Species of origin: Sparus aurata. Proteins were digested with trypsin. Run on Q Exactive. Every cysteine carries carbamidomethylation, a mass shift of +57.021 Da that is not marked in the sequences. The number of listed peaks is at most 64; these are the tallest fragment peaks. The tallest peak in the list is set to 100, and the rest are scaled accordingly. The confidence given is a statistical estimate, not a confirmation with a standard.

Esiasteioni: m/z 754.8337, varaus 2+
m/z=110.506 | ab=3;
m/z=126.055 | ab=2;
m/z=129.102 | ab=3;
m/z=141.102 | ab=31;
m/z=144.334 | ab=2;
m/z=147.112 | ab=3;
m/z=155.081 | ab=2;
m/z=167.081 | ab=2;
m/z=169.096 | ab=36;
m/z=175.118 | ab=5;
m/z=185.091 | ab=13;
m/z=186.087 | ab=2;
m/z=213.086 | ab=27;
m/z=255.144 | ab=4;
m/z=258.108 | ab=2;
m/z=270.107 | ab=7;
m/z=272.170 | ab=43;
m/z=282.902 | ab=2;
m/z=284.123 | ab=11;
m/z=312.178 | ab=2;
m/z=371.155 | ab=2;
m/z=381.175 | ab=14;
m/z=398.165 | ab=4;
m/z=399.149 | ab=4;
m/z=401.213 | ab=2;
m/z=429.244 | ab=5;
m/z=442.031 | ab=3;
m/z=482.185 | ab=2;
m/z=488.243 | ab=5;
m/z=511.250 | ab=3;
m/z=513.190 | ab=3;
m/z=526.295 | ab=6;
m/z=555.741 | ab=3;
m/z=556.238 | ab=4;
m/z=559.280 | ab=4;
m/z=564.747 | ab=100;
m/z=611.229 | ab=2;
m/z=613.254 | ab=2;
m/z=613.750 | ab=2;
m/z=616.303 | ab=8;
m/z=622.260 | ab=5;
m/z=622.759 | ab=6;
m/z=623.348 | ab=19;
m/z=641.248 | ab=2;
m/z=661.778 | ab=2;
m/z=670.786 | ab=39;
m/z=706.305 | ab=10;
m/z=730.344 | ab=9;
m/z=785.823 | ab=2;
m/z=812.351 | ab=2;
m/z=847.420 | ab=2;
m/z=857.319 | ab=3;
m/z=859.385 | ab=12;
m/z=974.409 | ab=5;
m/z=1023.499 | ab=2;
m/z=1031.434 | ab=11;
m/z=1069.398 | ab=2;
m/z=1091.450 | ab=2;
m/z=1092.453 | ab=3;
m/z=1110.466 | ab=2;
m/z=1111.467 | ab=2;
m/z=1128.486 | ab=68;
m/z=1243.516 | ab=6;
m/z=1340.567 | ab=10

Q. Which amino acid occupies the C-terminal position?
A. R = arginine.

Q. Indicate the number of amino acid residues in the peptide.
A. Peptide length = 15 residues.

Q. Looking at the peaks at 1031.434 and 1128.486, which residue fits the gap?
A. The gap is 97.052, which matches proline (P), residue mass 97.053.

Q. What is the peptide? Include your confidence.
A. PAPDPGDENGASEPR
Estimated probability: 0.99

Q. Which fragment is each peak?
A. {"a2": 141.102, "PG internal": 155.081, "b2": 169.096, "y1": 175.118, "PD-CO internal": 185.091, "PD internal": 213.086, "y2-NH3": 255.144, "DPG internal": 270.107, "y2": 272.170, "APD internal": 284.123, "b4": 381.175, "PGDE internal": 399.149, "y3": 401.213, "PDPGD internal": 482.185, "y4": 488.243, "PGDEN internal": 513.190, "y11-H2O^2+": 555.741, "y11-NH3^2+": 556.238, "y5": 559.280, "y11^2+": 564.747, "PDPGDE internal": 611.229, "y12-H2O^2+": 613.254, "y12-NH3^2+": 613.750, "y6": 616.303, "y12^2+": 622.260, "y12^2+ M+1": 622.759, "y13-H2O^2+": 661.778, "y13^2+": 670.786, "y14^2+": 706.305, "y7": 730.344, "y8": 859.385, "y9": 974.409, "y10": 1031.434, "y11-H2O": 1110.466, "y11-NH3": 1111.467, "y11": 1128.486, "y12": 1243.516, "y13": 1340.567}

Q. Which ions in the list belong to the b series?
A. b2 and b4.

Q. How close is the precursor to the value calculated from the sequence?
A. The mass error is -0.7 ppm, as the calculated m/z is 754.8342.

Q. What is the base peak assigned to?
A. The signal at m/z 564.747 corresponds to y11^2+, namely the last 11 residues (PGDENGASEPR), charge 2+.